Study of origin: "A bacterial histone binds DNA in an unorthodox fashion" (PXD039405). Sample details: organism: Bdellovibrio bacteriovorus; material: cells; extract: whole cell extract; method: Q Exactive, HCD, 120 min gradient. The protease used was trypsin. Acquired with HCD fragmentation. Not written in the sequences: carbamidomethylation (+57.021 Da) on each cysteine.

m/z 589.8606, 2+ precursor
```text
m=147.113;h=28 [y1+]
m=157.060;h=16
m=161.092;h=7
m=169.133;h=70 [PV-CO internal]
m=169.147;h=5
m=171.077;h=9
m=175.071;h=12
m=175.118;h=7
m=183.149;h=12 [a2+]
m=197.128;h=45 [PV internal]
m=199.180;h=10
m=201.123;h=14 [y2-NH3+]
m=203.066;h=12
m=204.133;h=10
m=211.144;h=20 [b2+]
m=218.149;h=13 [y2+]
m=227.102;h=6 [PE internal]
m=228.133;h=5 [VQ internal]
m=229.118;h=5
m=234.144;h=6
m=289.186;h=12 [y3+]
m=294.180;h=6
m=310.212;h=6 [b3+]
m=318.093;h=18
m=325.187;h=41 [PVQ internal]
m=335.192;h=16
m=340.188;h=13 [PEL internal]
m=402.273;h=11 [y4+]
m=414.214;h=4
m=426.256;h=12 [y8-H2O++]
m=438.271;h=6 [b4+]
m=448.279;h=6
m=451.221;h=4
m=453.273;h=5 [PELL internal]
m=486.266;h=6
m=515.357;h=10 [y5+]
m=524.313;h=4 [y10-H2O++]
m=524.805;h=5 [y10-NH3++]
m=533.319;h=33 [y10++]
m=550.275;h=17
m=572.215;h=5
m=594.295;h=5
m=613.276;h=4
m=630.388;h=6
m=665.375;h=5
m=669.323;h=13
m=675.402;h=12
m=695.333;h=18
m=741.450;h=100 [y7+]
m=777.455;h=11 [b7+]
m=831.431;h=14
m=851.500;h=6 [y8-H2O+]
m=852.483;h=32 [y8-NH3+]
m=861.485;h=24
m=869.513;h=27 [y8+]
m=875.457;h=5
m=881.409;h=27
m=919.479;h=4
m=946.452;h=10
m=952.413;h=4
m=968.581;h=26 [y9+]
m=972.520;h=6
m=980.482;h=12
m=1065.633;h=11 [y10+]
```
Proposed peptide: IPVQPELLAAK
Confidence in the match: near certain
Modified residues: none | Chemical formula: C55H95N13O15 | Theoretical neutral mass: 1177.7071 Da | Matched intensity: 63% | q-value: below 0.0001 | Source protein: Uncharacterized protein (B9G79_17835, A0A1Z3NCY4) | Observed mass: 1177.707 Da | Residues the ladder does not order: P5-E6